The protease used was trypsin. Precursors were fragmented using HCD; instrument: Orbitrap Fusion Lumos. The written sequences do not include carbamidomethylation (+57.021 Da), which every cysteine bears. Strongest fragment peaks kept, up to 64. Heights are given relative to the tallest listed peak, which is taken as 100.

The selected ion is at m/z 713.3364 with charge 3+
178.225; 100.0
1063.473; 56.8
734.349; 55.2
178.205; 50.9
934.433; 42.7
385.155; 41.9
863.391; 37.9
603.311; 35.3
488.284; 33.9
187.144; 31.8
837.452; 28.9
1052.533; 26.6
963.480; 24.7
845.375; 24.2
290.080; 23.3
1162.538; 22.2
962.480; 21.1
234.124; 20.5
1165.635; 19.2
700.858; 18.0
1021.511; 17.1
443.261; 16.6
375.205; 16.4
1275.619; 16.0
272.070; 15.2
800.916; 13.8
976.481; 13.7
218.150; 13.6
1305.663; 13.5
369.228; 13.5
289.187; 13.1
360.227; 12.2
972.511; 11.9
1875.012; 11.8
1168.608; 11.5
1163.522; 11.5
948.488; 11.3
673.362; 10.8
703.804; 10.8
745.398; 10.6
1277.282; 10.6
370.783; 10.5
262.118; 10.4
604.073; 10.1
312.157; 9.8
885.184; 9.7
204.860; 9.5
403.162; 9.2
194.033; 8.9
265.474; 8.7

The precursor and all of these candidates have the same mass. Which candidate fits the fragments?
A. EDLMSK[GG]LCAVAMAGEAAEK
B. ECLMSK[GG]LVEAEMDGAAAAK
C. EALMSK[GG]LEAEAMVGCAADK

Answer B: ECLMSK[GG]LVEAEMDGAAAAK.

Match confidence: 0.99
Annotation: {"y11": 1063.473, "y8": 734.349, "y10": 934.433, "b3-18": 385.155, "b6": 863.391, "y7": 603.311, "y6": 488.284, "b6-18": 845.375, "b2": 290.080, "y12": 1162.538, "internal SK[GG]L": 443.261, "b10": 1275.619, "b2-18": 272.070, "y2": 218.150, "y3": 289.187, "y4": 360.227, "b3": 403.162}